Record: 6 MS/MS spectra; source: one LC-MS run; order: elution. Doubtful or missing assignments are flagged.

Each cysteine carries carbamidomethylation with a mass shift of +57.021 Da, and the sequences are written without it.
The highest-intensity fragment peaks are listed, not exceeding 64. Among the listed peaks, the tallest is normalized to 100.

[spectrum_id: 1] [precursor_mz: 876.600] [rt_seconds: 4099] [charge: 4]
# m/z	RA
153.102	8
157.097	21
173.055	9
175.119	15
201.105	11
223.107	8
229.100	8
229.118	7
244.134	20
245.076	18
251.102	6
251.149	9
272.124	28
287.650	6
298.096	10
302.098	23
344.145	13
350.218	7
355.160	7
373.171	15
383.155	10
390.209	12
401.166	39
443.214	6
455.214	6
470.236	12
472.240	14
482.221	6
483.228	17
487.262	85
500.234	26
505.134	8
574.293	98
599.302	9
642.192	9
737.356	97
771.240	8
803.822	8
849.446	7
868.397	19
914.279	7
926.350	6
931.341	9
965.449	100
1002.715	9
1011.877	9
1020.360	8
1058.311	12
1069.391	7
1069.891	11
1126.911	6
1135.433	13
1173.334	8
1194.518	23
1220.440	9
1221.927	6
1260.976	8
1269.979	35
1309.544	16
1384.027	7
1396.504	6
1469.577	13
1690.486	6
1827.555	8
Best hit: no peptide assigned

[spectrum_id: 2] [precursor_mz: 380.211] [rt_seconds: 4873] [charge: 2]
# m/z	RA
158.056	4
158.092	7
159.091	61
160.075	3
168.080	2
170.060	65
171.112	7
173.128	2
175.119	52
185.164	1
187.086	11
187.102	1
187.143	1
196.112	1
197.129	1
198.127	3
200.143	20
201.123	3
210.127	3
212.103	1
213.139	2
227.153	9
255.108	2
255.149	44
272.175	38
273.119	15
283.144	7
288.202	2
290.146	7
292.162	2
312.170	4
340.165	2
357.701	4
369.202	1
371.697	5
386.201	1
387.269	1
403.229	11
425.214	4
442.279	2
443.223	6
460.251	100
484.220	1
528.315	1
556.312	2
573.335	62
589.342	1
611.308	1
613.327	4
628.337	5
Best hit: no peptide assigned

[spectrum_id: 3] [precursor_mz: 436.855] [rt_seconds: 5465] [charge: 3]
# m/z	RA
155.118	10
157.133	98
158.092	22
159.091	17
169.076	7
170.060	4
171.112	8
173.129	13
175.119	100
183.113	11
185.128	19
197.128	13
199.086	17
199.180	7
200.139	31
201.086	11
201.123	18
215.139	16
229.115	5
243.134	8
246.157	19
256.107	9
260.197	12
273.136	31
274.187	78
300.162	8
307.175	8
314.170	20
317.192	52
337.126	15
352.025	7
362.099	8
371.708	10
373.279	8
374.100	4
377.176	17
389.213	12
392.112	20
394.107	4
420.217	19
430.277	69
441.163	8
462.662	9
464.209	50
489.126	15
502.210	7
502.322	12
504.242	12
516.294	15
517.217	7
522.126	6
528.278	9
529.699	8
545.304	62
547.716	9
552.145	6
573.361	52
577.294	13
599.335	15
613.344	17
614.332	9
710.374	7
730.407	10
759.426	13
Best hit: no confident match

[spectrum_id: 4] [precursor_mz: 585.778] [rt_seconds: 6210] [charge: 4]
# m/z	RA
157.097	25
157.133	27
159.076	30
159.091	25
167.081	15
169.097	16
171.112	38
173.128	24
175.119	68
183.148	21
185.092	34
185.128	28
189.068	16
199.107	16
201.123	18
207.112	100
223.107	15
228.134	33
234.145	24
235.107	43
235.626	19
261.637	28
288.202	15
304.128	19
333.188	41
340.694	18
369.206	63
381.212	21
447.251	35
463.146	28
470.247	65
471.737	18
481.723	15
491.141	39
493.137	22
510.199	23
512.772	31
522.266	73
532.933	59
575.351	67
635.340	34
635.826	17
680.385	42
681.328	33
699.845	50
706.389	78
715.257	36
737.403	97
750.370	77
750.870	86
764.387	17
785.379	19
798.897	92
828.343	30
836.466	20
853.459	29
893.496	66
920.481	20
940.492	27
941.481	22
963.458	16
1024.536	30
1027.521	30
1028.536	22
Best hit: no reliable match

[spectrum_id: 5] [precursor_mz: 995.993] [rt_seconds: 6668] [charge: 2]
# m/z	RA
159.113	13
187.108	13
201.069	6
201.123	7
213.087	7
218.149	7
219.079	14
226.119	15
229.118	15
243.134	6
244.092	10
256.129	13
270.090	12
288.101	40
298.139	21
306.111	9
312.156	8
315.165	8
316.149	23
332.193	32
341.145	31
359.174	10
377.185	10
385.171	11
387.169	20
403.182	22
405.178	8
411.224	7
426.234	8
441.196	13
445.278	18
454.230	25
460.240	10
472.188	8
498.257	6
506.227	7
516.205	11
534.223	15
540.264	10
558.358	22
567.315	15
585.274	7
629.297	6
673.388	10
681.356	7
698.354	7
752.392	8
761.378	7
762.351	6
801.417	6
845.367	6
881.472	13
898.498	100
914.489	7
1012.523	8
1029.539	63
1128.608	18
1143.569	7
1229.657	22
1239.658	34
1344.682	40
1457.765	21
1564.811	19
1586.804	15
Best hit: no peptide assigned

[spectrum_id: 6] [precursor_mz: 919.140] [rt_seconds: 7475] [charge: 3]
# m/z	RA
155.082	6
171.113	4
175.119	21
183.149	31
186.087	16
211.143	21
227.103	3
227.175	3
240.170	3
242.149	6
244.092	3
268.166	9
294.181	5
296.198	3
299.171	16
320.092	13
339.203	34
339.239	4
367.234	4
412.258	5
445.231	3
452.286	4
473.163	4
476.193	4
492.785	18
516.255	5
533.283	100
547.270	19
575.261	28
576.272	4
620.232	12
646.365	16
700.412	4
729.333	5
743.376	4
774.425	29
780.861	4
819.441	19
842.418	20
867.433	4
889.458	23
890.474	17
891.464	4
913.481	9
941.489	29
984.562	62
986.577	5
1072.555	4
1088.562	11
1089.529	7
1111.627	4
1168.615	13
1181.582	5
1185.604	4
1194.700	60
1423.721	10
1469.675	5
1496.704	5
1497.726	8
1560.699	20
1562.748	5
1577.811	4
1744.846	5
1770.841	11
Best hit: no reliable match
Seems to contain ions of: RDGM[+15.9949]VPGIVFGGDNEPLPIQIPFNR, charge 3, m/z 918.81; its peaks: y1 175.119, b4 476.193, y4 533.283, b5 575.261, y5 646.365, b7 729.333, y6 774.425, b8 842.418, b9 941.489, y8 984.562, b10 1088.562, y10 1194.700, b17 1770.841

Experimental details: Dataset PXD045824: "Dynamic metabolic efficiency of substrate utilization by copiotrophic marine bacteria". The study covers Alteromonas macleodii and Ruegeria pomeroyi DSS-3. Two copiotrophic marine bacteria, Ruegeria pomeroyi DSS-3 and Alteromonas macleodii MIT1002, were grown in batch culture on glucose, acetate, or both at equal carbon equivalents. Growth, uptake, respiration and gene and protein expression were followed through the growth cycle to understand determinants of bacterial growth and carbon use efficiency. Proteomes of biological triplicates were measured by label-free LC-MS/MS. Recorded for this sample: strain: DSS-3; material: cells; medium: acetate. Proteins were digested with trypsin. Mass spectrometer: Orbitrap Fusion.